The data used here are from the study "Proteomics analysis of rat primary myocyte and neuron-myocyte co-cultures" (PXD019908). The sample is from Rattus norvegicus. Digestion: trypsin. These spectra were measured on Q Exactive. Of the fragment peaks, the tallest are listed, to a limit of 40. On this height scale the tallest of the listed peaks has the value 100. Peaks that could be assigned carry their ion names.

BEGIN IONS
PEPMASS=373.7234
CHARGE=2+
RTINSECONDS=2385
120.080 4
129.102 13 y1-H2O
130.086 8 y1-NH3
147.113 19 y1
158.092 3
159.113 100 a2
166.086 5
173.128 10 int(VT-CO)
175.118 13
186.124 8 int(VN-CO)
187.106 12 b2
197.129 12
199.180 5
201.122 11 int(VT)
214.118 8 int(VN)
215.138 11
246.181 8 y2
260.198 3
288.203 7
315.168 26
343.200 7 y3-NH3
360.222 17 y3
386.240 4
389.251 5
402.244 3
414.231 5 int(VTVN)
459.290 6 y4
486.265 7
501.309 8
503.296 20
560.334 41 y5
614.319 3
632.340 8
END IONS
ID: SVTVNVK
Reliability: confident
PTMs: none; Elemental formula: C32H59N9O11; Precursor mass error: -1.5 ppm; Intensity explained: 65%; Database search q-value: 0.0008; Source protein: Titin (Ttn, A0A8I5ZUN3); Protein positions: 22951-22957